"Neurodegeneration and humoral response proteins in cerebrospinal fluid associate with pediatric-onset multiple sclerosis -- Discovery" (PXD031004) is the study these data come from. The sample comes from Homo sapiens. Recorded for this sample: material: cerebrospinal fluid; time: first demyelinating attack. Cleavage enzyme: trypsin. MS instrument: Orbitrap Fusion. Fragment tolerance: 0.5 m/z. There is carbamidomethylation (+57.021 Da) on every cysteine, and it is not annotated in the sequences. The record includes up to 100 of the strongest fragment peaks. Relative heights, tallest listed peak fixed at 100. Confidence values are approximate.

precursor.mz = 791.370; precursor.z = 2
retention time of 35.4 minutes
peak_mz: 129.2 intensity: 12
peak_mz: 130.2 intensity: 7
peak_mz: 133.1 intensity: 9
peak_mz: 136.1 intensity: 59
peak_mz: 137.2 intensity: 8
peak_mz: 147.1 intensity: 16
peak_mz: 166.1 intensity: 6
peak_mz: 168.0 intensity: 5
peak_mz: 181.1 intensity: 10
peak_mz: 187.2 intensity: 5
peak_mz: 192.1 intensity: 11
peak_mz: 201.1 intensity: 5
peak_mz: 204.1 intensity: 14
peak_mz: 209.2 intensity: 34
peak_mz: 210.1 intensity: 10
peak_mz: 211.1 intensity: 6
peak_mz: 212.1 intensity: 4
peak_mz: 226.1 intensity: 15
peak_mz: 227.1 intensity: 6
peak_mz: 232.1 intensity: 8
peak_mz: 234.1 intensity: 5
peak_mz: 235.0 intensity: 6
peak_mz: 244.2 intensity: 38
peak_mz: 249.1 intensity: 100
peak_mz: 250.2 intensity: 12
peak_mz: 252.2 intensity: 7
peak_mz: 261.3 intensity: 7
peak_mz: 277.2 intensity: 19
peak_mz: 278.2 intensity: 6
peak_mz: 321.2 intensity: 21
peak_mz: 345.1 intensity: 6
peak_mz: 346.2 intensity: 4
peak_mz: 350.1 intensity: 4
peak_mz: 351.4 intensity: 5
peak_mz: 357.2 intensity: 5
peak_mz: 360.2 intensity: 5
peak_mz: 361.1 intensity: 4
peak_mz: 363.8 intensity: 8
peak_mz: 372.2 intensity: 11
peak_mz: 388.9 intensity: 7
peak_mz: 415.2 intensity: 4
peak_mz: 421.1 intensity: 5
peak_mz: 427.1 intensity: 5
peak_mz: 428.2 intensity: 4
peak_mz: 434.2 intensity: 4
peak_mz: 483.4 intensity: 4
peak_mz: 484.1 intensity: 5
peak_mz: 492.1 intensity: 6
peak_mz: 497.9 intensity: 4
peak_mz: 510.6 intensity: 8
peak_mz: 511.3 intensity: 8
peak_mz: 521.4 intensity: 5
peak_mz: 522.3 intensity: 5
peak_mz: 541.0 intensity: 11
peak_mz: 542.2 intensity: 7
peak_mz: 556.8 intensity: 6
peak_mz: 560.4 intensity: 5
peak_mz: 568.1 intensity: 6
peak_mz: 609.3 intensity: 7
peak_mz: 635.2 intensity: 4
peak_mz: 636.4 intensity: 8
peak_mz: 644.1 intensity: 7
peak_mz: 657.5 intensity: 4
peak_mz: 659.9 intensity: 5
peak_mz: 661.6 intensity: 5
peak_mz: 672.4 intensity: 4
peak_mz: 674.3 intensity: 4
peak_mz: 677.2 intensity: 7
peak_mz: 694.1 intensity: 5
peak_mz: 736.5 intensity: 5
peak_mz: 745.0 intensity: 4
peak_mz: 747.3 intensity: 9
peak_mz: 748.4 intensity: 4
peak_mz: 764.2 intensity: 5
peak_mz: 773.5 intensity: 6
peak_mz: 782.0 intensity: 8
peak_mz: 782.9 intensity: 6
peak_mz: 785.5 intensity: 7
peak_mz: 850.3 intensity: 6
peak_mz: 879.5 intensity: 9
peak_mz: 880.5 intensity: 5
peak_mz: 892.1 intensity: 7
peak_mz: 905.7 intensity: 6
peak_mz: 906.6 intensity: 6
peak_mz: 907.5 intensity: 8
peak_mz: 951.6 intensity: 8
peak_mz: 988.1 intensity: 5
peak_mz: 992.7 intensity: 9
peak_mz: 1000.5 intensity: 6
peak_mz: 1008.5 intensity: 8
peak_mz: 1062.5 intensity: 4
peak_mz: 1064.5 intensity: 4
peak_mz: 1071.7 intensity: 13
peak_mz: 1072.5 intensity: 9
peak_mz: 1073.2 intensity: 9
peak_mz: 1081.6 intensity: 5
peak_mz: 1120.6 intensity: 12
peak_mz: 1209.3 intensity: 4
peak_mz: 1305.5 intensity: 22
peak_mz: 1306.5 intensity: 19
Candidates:
* ENCNGKM[Oxidation]ATLSVGGK 99%
Modified residues: oxidation on M7; Monoisotopic mass: 1580.7287 Da; Intensity explained: 15%; Organism: Homo sapiens; Neutral mass: 1580.725 Da
Annotation:
| m/z | ion |
|---|---|
| 147.1 | y1 |
| 204.1 | y2 |
| 261.3 | y3 |
| 360.2 | y4 |
| 560.4 | y6 |
| 879.5 | y9 |
| 1064.5 | y11 |
| 244.2 | b2 |
| 850.3 | b7 |
| 129.2 | y1-H2O |
| 187.2 | y2-NH3 |
| 226.1 | b2-H2O |
| 880.5 | y9 isotope |